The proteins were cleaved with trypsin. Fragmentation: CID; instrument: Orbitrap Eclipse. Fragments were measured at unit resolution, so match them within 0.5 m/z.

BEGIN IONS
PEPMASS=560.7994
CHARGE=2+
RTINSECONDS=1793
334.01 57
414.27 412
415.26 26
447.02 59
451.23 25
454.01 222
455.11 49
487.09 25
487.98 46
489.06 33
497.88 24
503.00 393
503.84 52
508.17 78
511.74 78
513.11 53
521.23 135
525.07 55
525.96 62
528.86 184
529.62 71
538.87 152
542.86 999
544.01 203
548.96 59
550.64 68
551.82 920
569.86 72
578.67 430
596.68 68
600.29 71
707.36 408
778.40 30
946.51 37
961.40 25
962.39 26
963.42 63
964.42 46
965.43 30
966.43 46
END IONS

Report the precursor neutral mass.
The calculation (m/z − 1.00728) × 2 returns 1119.584 Da.

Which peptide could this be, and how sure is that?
{"[+304.2071]-TDADAPAR": "confident"}

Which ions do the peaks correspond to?
y4 414.27, y6 600.29, b2 521.23, b4 707.36, b5 778.40, b7 946.51, prec-H2O²⁺ 551.82, y4 13C 415.26

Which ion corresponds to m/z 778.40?
The ion observed at m/z 778.40 is b5. It represents the first 5 residues (TDADA), charge 1+.

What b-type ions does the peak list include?
b2, b4, b5 and b7.

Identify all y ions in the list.
y4 and y6.